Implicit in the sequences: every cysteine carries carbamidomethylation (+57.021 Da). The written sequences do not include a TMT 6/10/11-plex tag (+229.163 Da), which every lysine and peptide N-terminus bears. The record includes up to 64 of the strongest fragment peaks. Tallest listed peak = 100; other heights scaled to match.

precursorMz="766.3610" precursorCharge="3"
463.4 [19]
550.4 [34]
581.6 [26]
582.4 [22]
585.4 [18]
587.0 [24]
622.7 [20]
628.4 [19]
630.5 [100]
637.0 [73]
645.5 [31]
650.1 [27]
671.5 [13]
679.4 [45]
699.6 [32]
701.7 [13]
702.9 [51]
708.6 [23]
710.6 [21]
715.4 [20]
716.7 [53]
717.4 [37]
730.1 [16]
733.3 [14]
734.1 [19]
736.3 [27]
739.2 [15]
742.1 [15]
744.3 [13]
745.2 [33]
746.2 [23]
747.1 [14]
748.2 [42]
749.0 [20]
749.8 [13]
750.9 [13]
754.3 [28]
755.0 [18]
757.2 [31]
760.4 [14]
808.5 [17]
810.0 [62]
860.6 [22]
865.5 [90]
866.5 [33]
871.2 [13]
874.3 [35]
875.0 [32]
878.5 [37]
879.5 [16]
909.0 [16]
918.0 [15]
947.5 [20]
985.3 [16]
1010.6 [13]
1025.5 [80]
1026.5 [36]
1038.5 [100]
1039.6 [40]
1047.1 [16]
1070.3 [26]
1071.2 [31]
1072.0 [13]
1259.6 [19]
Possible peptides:
1) VNNASYCPHCGEESSK 99%
Theoretical neutral mass: 2296.0618 Da; Precursor error: -0.3 ppm; Share of listed intensity explained: 58%; Protein match: Histone-lysine N-methyltransferase EHMT1 (EHMT1, Q9H9B1); Precursor neutral mass: 2296.061 Da; Order not fixed by the main ion series: P8-H9, S15-K16
Ions assigned:
- y2, 463.4
- y3, 550.4
- b4, 628.4
- y9²⁺, 630.5
- b9²⁺, 637.0
- y4, 679.4
- y10²⁺, 710.6
- b5, 715.4
- b10²⁺, 716.7
- b11-H2O²⁺, 736.3
- b11²⁺, 745.2
- precursor-H2O³⁺, 760.4
- y5, 808.5
- b12²⁺, 810.0
- y6, 865.5
- y6 13C, 866.5
- y13²⁺, 871.2
- b13²⁺, 874.3
- b6, 878.5
- b6 13C, 879.5
- b14-H2O²⁺, 909.0
- b14²⁺, 918.0
- y15²⁺, 985.3
- a7, 1010.6
- y7, 1025.5
- y7 13C, 1026.5
- b7, 1038.5
- b7 13C, 1039.6
- y9, 1259.6

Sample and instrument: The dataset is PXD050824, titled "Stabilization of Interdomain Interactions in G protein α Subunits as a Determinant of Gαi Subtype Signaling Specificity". This one is from Homo sapiens. The protease used was trypsin. Peptides were fragmented with CID and the spectra were recorded on Orbitrap Fusion. Fragment tolerance: 0.5 m/z.